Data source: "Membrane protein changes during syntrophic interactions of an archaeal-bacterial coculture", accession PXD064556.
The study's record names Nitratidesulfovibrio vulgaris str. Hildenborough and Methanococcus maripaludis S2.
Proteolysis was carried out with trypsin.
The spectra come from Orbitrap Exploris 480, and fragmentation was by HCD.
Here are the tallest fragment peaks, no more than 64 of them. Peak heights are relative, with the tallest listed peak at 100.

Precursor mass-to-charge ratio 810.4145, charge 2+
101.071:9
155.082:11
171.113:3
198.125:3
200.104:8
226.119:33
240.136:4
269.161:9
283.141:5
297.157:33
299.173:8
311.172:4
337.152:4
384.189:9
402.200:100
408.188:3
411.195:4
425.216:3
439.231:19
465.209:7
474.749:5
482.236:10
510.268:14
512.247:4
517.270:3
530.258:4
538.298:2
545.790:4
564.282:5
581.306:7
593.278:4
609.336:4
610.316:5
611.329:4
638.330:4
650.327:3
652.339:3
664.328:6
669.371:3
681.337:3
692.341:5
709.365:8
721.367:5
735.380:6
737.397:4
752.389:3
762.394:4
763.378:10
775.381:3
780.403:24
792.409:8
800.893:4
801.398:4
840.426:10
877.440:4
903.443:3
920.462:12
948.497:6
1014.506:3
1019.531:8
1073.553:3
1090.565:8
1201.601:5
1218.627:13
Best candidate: VAQPANGAAPAAAQPGAAS (confident, 99%)
PTMs: none
Error: +5.0 ppm
Intensity explained: 71%
From protein: Efflux transporter, RND family, MFP subunit (DVU_0060, Q72G03)
Protein's organism: Nitratidesulfovibrio vulgaris
Precursor neutral mass: 1618.814 Da
Order not fixed by the main ion series: V1-A2, P4-N6, P10-A11, P15-S19
Ions assigned:
101.071:9 imm(Q)
155.082:11 PG internal
171.113:3 b2
198.125:3 QP-CO internal
200.104:8 AQ internal
226.119:33 QP internal
240.136:4 AAP internal
269.161:9 unknown
283.141:5 PAN internal
297.157:33 AQP internal
299.173:8 b3
311.172:4 AAPA internal
337.152:4 unknown
384.189:9 y5-H2O
402.200:100 y5
408.188:3 unknown
411.195:4 unknown
425.216:3 unknown
439.231:19 PAAAQ internal
465.209:7 unknown
474.749:5 unknown
482.236:10 PANGAA internal
510.268:14 unknown
512.247:4 y6-H2O
517.270:3 unknown
530.258:4 y6
538.298:2 unknown
545.790:4 unknown
564.282:5 b6-NH3
581.306:7 b6
593.278:4 unknown
609.336:4 unknown
610.316:5 unknown
611.329:4 unknown
638.330:4 b7
650.327:3 unknown
652.339:3 unknown
664.328:6 unknown
669.371:3 unknown
681.337:3 unknown
692.341:5 b8-NH3
709.365:8 b8
721.367:5 unknown
735.380:6 unknown
737.397:4 unknown
752.389:3 unknown
762.394:4 b9-H2O
763.378:10 b9-NH3
775.381:3 unknown
780.403:24 b9
792.409:8 unknown
800.893:4 unknown
801.398:4 unknown
840.426:10 y10
877.440:4 unknown
903.443:3 unknown
920.462:12 unknown
948.497:6 b11
1014.506:3 unknown
1019.531:8 b12
1073.553:3 unknown
1090.565:8 b13
1201.601:5 b14-NH3
1218.627:13 b14